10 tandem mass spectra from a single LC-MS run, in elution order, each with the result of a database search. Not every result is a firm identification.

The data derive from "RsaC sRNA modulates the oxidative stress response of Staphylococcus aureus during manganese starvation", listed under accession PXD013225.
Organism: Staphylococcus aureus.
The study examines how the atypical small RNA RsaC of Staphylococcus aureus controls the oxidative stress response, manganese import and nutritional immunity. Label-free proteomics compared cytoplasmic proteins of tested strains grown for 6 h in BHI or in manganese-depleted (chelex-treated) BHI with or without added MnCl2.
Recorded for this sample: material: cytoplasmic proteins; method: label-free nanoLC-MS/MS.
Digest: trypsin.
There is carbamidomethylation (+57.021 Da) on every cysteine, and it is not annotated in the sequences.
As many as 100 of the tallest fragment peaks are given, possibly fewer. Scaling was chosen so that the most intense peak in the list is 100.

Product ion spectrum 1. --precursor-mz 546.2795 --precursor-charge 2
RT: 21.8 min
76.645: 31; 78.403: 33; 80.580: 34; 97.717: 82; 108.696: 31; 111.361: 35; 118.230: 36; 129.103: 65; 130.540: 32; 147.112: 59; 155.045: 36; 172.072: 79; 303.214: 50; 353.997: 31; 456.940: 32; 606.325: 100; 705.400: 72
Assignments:
129.103 y1-H2O
147.112 y1
155.045 b2-NH3
172.072 b2
606.325 y5
705.400 y6
Top hit: GNNTVMAKEK
Confidence: 90%
Runners-up: none found
Modified residues: none
Error: +0.3 ppm
Cleavages seen: 4 of 9
Protein: DNA-directed RNA polymerase subunit beta (rpoB, Q932F8)
Neutral mass: 1090.544 Da

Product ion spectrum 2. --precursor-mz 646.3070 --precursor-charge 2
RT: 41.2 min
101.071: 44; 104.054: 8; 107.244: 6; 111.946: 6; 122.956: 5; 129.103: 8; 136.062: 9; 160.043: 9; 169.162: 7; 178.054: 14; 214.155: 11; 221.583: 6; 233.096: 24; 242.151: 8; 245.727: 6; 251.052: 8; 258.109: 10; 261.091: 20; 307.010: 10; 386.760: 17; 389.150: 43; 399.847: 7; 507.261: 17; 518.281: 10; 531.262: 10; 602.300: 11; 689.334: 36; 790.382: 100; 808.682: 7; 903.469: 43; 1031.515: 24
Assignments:
101.071 imm Q
104.054 imm M
214.155 int(QI-CO)
233.096 a2
242.151 int(QI)
258.109 int(EQ)
261.091 b2
389.150 b3
507.261 y9-H2O++
531.262 y4
602.300 y5
689.334 y6
790.382 y7
903.469 y8
1031.515 y9
Top hit: MEQITSAQNNR
Confidence: 99%
Runners-up: none found
Modified residues: none
Error: +0.6 ppm
Cleavages seen: 6 of 10
Neutral mass: 1290.599 Da

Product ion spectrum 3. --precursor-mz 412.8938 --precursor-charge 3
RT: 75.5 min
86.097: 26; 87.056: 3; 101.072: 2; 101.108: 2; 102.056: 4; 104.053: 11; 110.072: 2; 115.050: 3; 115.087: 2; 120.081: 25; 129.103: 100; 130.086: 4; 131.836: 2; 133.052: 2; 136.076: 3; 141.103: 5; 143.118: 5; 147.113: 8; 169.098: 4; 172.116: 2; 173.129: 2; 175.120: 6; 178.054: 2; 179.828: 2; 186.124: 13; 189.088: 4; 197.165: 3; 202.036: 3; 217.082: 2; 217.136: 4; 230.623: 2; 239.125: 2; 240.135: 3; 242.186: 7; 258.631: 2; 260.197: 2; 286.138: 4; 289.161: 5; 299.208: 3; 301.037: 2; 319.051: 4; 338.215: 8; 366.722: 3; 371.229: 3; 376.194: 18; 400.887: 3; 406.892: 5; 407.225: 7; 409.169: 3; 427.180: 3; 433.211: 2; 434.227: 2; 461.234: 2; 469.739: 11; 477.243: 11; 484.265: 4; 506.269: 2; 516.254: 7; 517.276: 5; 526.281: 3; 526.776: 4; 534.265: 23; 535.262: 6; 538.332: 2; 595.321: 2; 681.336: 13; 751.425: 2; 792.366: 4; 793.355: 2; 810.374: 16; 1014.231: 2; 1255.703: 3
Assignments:
86.097 imm L/I
87.056 imm N
101.108 imm K
102.056 imm E
120.081 imm F
141.103 b3-H2O++
169.098 b2-NH3
175.120 y1
186.124 b2
189.088 int(TS)
239.125 y4++
242.186 int(KI)
258.631 y5-H2O++
289.161 y2
299.208 b3
371.229 int(IKE)
376.194 y3
406.892 precursor-H2O+++
407.225 precursor-NH3+++
469.739 y8++
477.243 y4
516.254 y5-H2O
517.276 y9-H2O++
526.281 y9++
534.265 y5
538.332 b5-H2O
681.336 y6
792.366 y7-H2O
793.355 y7-NH3
810.374 y7
Top hit: GKIKEFGTSNR
Confidence: 99%
Runners-up: none found
Modified residues: none
Error: -2.2 ppm
Cleavages seen: 9 of 10
Protein: Fructose-bisphosphate aldolase (fba, P67477)
Neutral mass: 1235.660 Da

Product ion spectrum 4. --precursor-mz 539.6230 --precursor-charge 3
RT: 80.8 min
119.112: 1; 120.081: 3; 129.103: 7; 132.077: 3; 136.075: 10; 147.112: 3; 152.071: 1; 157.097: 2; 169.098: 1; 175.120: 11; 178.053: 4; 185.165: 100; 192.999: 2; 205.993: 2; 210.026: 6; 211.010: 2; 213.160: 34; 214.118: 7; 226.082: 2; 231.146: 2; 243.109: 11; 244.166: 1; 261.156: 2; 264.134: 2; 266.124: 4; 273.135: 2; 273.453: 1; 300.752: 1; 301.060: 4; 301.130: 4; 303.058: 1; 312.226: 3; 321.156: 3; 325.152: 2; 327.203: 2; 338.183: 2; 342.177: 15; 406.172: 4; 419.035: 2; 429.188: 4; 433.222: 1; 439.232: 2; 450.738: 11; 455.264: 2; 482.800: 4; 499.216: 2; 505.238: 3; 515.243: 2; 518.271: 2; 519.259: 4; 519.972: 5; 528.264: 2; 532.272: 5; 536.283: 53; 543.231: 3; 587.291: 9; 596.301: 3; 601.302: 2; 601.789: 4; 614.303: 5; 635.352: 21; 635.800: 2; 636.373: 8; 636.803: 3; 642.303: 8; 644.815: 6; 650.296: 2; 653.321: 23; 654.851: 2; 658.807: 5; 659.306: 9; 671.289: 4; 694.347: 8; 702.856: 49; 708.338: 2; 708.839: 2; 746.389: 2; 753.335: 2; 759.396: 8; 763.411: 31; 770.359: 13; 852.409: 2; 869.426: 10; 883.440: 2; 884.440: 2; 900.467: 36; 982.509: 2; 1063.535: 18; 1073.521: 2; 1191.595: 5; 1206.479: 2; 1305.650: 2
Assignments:
136.075 imm Y
175.120 y1
185.165 a2
213.160 b2
214.118 int(VN)
243.109 int(NQ)
266.124 int(HQ)
273.135 int(YH-CO)
301.130 int(YH)
312.226 b3
321.156 y2-NH3
327.203 int(IVN)
338.183 y2
342.177 int(VNQ)
406.172 int(NQY)
429.188 int(QYH)
439.232 y3
450.738 y7++
455.264 int(IVNQ)
505.238 int(VNQY)
518.271 y4-H2O
519.259 y4-NH3
532.272 y8++
536.283 y4
543.231 int(NQYH)
587.291 y9-H2O++
596.301 y9++
635.352 y5
644.815 y10-NH3++
653.321 y10++
694.347 y11-NH3++
702.856 y11++
746.389 y6-NH3
759.396 y12++
763.411 y6
883.440 y7-NH3
884.440 y7-NH3 13C
900.467 y7
982.509 b8
1063.535 y8
1191.595 y9
1305.650 y10
Top hit: VIVNQYHQVPTYR
Confidence: 99%
Runners-up: none found
Modified residues: none
Error: +0.1 ppm
Cleavages seen: 12 of 12
Neutral mass: 1615.847 Da

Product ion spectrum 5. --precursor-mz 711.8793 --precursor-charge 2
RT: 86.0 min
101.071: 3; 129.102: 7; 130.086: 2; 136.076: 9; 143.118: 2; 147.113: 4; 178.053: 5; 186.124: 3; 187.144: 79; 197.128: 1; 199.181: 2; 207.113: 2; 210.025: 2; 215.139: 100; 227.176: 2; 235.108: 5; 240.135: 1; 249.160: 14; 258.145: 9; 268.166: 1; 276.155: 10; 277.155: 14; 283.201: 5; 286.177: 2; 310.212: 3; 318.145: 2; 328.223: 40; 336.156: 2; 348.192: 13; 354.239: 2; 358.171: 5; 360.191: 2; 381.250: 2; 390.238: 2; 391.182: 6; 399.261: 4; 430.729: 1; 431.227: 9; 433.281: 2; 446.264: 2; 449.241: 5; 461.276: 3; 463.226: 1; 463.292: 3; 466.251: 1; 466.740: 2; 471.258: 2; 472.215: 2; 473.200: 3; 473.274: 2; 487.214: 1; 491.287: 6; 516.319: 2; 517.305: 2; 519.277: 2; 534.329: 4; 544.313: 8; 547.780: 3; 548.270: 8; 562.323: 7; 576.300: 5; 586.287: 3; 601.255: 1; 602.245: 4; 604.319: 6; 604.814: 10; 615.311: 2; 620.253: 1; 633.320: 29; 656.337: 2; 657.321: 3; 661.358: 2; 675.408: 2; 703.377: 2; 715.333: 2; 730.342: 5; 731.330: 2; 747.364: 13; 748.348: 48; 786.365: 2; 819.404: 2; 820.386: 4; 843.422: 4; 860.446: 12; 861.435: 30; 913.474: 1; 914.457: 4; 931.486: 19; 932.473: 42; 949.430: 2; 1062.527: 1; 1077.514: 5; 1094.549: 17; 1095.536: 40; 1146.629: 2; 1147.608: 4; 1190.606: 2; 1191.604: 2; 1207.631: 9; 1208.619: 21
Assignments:
129.102 y1-H2O
130.086 y1-NH3
136.076 imm Y
147.113 y1
258.145 y2-H2O
276.155 y2
391.182 y3
430.729 y7++
615.311 y5-H2O
633.320 y5
703.377 precursor-NH3++
730.342 y6-NH3
747.364 y6
843.422 y7-NH3
860.446 y7
1147.608 b10
Top hit: YGKITINLEDEK
Confidence: 90%
Runners-up: none found
Modified residues: none
Error: +2.7 ppm
Cleavages seen: 6 of 11
Protein: Superantigen-like protein SSL7 (TMSFP482_03710, A0A5S9C380)
Neutral mass: 1421.744 Da

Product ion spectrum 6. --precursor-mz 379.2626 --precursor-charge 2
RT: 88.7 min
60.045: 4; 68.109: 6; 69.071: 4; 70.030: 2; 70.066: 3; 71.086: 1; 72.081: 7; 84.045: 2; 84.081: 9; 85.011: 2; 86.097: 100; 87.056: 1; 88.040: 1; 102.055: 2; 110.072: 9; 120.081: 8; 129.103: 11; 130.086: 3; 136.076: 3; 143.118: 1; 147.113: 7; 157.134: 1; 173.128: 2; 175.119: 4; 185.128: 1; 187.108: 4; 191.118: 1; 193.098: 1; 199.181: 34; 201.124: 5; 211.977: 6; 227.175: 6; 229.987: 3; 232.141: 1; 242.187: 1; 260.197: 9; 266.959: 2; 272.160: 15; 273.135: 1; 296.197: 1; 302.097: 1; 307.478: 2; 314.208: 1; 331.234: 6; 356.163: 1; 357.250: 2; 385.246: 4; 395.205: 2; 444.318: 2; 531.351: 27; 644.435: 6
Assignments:
60.045 imm S
84.081 imm K-NH3
86.097 imm L/I
129.103 y1-H2O
130.086 y1-NH3
147.113 y1
157.134 int(LA-CO)
173.128 int(IS-CO)
185.128 int(LA)
199.181 a2
201.124 int(IS)
227.175 b2
242.187 y2-H2O
260.197 y2
272.160 int(SLA)
296.197 b3-H2O
314.208 b3
331.234 y3
385.246 int(ISLA)
444.318 y4
531.351 y5
644.435 y6
Top hit: IISLALK
Confidence: 98%
Runners-up: none found
Modified residues: none
Error: -0.4 ppm
Cleavages seen: 6 of 6
Neutral mass: 756.511 Da

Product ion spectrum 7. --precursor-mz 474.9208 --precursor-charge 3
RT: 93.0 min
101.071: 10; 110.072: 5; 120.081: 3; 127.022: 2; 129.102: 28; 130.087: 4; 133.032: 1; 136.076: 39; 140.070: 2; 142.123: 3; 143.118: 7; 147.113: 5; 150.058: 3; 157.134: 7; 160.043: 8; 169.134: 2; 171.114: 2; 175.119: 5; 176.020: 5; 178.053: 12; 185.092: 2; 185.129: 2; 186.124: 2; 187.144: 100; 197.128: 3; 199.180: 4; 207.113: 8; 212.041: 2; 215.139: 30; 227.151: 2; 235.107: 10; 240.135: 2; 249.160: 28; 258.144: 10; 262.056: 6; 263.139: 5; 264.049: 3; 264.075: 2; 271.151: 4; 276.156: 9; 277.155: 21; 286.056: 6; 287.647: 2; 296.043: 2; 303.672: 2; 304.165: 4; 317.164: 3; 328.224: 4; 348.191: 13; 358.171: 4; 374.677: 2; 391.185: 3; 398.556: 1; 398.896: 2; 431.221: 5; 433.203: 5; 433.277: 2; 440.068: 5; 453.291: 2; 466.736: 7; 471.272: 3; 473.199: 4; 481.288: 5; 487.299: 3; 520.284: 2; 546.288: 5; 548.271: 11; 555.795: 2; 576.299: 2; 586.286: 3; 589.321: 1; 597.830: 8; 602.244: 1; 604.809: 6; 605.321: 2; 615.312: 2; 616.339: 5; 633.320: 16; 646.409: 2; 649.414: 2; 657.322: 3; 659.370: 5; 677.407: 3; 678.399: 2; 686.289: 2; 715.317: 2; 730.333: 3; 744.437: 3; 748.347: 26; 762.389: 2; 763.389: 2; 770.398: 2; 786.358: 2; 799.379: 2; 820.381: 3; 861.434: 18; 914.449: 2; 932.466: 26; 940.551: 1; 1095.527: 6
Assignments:
129.102 y1-H2O
130.087 y1-NH3
136.076 imm Y
147.113 y1
249.160 a2
277.155 b2
615.312 b5-H2O
633.320 b5
730.333 b6-H2O
748.347 b6
Top hit: IYNEIDEALKSK
Confidence: 75%
Runners-up: none found
Neutral mass: 1421.741 Da

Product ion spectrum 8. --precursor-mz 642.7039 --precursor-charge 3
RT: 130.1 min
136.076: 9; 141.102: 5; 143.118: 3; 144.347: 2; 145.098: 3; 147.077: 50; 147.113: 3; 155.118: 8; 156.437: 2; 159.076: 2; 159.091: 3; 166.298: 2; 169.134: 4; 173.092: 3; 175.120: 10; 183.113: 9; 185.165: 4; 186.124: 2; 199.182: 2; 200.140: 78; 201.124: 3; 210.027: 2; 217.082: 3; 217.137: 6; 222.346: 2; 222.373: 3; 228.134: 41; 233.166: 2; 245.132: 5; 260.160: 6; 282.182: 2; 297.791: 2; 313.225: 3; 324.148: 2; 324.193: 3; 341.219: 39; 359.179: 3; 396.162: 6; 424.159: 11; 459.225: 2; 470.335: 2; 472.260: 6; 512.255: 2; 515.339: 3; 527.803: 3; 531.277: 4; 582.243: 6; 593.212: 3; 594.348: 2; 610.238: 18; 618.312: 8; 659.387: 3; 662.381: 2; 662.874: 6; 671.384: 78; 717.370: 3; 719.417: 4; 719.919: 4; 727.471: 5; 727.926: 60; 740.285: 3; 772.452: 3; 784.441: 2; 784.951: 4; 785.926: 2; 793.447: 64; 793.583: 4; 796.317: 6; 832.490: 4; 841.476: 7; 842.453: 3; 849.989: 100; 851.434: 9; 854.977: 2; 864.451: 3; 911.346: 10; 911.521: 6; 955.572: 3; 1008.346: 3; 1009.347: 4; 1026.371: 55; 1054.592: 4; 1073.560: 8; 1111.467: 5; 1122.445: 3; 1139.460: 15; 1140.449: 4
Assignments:
159.076 int(TG)
175.120 y1
186.124 int(GK)
200.140 a2
217.137 int(LM-CO)
228.134 b2
245.132 int(LM)
313.225 a3
324.193 b3-NH3
341.219 b3
472.260 b4
515.339 y4
594.348 y11++
662.381 y13-H2O++
662.874 y13-NH3++
671.384 y13++
719.417 y14-NH3++
719.919 y14-NH3++ 13C
727.926 y14++
784.441 y15-H2O++
793.447 y15++
841.476 y16-NH3++
849.989 y16++
Top hit: NILMIGPTGVGKTEIARR
Confidence: 90%
Runners-up: none found
Modified residues: none
Error: +0.9 ppm
Cleavages seen: 7 of 17
Protein: ATP-dependent protease ATPase subunit HslU (hslU, P63796)
Neutral mass: 1925.090 Da
Looks chimeric with: DGNHWWDDIQ (2+), giving y1 147.077, y2 260.160, b4 424.159, b5 610.238, b6 796.317, b7 911.346, b8 1026.371, b9 1139.460

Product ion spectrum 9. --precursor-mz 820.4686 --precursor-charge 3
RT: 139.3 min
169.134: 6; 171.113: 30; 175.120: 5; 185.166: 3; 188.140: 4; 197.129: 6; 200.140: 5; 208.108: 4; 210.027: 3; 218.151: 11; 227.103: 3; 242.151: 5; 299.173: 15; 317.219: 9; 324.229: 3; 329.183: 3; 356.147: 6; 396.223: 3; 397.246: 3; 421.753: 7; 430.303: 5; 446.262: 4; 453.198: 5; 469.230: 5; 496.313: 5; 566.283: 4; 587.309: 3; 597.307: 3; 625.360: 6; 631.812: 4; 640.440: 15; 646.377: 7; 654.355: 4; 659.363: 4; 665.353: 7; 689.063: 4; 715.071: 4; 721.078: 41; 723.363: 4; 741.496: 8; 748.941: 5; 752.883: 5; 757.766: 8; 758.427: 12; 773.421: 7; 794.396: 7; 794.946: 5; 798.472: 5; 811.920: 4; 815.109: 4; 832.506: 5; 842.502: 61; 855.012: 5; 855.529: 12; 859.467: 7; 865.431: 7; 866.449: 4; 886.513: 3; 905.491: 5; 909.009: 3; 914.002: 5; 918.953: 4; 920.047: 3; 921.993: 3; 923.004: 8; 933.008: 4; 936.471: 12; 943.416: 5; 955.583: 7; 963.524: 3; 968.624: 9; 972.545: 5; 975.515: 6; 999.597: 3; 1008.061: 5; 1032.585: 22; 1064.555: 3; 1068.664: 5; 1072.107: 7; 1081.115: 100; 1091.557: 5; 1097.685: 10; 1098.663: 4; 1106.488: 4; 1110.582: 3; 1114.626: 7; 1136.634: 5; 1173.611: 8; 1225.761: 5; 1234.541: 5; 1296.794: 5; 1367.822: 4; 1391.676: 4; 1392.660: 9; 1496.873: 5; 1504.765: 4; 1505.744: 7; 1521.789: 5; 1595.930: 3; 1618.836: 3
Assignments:
171.113 b2
200.140 y2-H2O
218.151 y2
299.173 b3
317.219 y3
324.229 int(PLI)
329.183 int(AKE)
356.147 int(PEE)
396.223 b4
430.303 y4
453.198 int(PPEE)
469.230 int(PEEL)
566.283 int(PPEEL)
640.440 y6
665.353 int(PPEELV)
721.078 y20+++
741.496 y7
748.941 y14++
798.472 y15++
855.012 y16++
855.529 y8
963.524 b9
968.624 y9
1032.585 y19++
1072.107 b20++
1081.115 y20++
1136.634 y21-NH3++
1225.761 y11
1296.794 y12
1367.822 y13
1496.873 y14
1595.930 y15
Top hit: GLQPPEELVEAAKELNTPLIVAK
Confidence: 90%
Runners-up: none found
Modified residues: none
Error: +6.4 ppm
Cleavages seen: 16 of 22
Protein: HPr kinase/phosphorylase (hprK, P60700)
Neutral mass: 2458.384 Da

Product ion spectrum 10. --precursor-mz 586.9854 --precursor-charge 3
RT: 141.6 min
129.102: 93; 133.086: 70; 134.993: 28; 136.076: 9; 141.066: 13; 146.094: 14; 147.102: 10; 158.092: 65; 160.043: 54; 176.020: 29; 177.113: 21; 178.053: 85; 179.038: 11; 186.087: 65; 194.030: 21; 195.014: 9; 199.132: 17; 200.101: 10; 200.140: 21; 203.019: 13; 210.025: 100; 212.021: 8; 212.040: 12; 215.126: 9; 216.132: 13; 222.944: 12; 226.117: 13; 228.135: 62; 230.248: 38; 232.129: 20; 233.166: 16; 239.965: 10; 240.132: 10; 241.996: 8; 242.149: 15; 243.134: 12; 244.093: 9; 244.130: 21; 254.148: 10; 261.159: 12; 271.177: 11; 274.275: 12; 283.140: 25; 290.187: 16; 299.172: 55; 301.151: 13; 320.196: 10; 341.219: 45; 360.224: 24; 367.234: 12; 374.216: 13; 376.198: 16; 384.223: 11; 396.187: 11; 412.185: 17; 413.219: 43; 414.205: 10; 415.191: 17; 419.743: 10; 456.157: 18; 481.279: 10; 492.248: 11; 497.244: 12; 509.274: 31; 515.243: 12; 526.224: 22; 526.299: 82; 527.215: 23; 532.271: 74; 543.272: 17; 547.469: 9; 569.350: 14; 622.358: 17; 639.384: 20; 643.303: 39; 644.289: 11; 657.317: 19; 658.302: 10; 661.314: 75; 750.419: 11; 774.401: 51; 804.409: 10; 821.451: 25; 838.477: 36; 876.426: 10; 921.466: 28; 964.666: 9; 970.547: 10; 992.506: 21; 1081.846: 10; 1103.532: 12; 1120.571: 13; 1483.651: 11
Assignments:
158.092 a2
186.087 b2
232.129 y2
271.177 a3
299.172 b3
301.151 int(GDK)
341.219 int(INL)
360.224 y3
396.187 b4-NH3
413.219 b4
415.191 int(GDKN)
509.274 b5-NH3
515.243 y5-NH3
526.299 b5
532.271 y5
622.358 b6-NH3
639.384 b6
643.303 y6-H2O
644.289 y6-NH3
661.314 y6
750.419 b7-NH3
774.401 y7
821.451 b8-NH3
838.477 b8
921.466 y8
992.506 y9
1103.532 y10-NH3
1120.571 y10
Top hit: NAINLLQAFLEGDKNV
Confidence: 99%
Runners-up: none found
Modified residues: none
Error: +1.8 ppm
Cleavages seen: 12 of 15
Neutral mass: 1757.934 Da